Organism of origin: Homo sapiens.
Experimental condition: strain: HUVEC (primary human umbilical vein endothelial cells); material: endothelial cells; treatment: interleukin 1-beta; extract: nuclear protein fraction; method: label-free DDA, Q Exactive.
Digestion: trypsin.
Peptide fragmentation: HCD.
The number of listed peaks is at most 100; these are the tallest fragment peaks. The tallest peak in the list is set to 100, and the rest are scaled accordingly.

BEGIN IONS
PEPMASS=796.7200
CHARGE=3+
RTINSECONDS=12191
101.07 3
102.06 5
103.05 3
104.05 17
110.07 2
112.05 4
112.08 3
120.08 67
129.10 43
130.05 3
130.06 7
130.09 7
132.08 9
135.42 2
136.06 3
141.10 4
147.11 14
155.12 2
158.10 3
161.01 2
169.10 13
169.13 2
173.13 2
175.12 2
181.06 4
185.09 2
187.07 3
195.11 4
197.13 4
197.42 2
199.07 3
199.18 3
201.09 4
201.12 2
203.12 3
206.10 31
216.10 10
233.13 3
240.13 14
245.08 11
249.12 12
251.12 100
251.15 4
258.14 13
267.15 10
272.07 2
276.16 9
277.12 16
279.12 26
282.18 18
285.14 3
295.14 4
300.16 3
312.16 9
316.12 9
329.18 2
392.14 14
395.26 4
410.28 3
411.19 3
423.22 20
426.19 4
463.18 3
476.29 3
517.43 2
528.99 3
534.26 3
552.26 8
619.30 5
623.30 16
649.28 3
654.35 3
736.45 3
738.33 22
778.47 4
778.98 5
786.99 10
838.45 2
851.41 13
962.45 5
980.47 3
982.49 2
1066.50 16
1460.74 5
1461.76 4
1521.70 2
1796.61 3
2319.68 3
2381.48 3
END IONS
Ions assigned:
y1 147.11
y2 276.16
y3 423.22
y4 552.26
y5 623.30
y5^2+ 312.16
y6 738.33
y7 851.41
y9 1066.50
b2 279.12
b3 426.19
y1-H2O 129.10
y1-NH3 130.09
y2-H2O 258.14
y4-H2O 534.26
y8-NH3 962.45
a2 251.12
internal PA-CO 141.10
internal PA 169.10
internal LS-CO 173.13
internal DA 187.07
internal AE 201.09
internal LS 201.12
internal SQ 216.10
internal ED 245.08
internal FE-CO 249.12
internal FF-CO 267.15
internal FE 277.12
internal PAL 282.18
internal FF 295.14
internal IDA 300.16
internal DAE 316.12
internal LSQ 329.18
internal FED 392.14
internal PALL 395.26
internal KPAL 410.28
internal DAEF 463.18
imm(Q) 101.07
imm(E) 102.06
imm(M) 104.05
imm(F) 120.08
Likeliest peptide: MFFEDEKPALLSQIDAEFEK picked at isotope +1, highly likely, 90%
PTMs: none
Chemical formula: C109H163N23O35S
Share of listed intensity explained: 74%
Bonds covered: 10 of 19
Residues the ladder does not order: M1-F2, E4-L11, S12-Q13